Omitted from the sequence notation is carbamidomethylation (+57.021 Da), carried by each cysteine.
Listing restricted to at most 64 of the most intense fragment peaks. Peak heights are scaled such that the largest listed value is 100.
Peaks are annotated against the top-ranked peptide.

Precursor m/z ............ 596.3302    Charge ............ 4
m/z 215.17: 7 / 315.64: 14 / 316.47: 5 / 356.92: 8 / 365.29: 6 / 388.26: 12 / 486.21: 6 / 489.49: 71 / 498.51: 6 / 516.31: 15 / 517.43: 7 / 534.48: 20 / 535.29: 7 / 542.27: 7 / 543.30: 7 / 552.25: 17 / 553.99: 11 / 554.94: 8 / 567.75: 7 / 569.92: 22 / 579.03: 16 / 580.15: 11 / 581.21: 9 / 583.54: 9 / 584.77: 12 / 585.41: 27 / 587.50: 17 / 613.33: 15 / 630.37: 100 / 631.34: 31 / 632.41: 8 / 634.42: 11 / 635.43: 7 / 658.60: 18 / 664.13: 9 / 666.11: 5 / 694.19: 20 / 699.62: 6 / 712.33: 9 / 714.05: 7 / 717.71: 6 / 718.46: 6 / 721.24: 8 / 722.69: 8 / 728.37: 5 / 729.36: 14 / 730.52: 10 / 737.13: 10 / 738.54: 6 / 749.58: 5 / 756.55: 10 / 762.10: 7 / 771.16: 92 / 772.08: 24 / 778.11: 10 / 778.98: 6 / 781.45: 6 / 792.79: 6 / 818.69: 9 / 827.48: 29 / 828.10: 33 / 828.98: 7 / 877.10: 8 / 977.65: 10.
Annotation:
| m/z | ion |
|---|---|
| 388.26 | y3 +NVR |
| 516.31 | y4 +Q |
| 630.37 | y5 +N |
| 729.36 | y6 +V |
| 365.29 | y6^2 |
| 728.37 | y13^2 |
| 215.17 | b2 +VD |
| 486.21 | b5 +GDV |
| 585.41 | b6 +V |
| 771.16 | b15^2 |
| 827.48 | b16^2 +L |
| 877.10 | b17^2 +V |
| 613.33 | y5-NH3 |
| 781.45 | b8-H2O |
| 818.69 | b16-H2O^2 |
| 517.43 | y4 isotope |
| 631.34 | y5 isotope |
Possible sequences:
#1 VDGDVVTLQALKDADLVNQNVR, almost certain, 99%
Calculated monoisotopic mass: 2381.2551 Da
Error: +15.4 ppm
Explained intensity: 41%
Backbone bonds with an ion: 9 of 21

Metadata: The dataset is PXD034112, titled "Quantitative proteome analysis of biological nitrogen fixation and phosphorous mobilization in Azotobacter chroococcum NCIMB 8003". Recorded for this sample: organism: Azotobacter chroococcum; strain: NCIMB 8003; material: cells. Digestion: trypsin. Recorded with CID fragmentation (instrument: Orbitrap Fusion). Fragments were measured at unit resolution, so match them within 0.5 m/z.